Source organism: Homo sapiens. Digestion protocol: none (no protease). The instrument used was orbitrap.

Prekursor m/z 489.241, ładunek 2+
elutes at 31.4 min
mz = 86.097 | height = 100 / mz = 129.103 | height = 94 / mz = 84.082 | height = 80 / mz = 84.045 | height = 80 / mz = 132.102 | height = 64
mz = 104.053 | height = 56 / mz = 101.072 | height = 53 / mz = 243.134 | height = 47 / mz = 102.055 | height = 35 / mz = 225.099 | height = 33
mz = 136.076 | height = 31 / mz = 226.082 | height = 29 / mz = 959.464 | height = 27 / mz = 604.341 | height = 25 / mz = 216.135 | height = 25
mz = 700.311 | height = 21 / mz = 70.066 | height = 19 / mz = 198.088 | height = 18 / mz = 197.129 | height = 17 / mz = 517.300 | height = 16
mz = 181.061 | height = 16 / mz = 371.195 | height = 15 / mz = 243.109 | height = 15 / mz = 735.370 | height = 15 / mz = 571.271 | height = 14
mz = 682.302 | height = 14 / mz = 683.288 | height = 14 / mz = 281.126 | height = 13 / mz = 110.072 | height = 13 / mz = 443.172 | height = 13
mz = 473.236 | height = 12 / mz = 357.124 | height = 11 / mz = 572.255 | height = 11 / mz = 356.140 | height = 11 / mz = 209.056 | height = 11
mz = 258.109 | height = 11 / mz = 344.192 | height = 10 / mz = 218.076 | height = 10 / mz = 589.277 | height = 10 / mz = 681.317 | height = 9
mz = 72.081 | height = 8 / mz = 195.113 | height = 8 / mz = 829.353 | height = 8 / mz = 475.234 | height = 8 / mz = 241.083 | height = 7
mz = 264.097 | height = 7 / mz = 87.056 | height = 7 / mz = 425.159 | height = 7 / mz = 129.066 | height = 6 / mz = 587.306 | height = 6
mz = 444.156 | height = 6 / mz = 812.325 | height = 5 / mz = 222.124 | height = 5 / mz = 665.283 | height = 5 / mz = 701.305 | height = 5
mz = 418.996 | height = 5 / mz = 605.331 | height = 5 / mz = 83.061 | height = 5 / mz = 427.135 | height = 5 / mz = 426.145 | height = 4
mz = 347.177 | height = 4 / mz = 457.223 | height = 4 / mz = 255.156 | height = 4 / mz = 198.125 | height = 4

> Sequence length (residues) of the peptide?
8 residues in total.

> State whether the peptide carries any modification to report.
No modifications to list.

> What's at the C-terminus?
Leucine or isoleucine (L/I).

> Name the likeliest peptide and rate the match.
- QNMSKQEL (very strong)

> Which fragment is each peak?
immonium E-H2O = 84.045, immonium K-NH3 = 84.082, immonium L/I = 86.097, immonium N = 87.056, a1 = 101.072, immonium E = 102.055, immonium M = 104.053, y1 = 132.102, internal-SK-H2O = 198.125, internal-SK = 216.135, b2-H2O = 225.099, b2-NH3 = 226.082, b2 = 243.109, y2-H2O = 243.134, internal-QE = 258.109, internal-SKQ = 344.192, internal-MSK = 347.177, b3-H2O = 356.140, b3-NH3 = 357.124, y3-H2O = 371.195, b4-H2O = 443.172, b4-NH3 = 444.156, internal-SKQE = 473.236, internal-MSKQ = 475.234, y4 = 517.300, b5-H2O = 571.271, b5-NH3 = 572.255, y5-NH3 = 587.306, b5 = 589.277, b6-NH3 = 700.311, y6 = 735.370, b7-NH3 = 829.353

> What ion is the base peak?
Peak at m/z 86.097, assigned immonium L/I: the immonium ion of leucine or isoleucine.

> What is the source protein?
Protein HEXIM1 (HEXIM1, O94992), residues 280 to 287.

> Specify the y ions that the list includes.
y1, y4 and y6.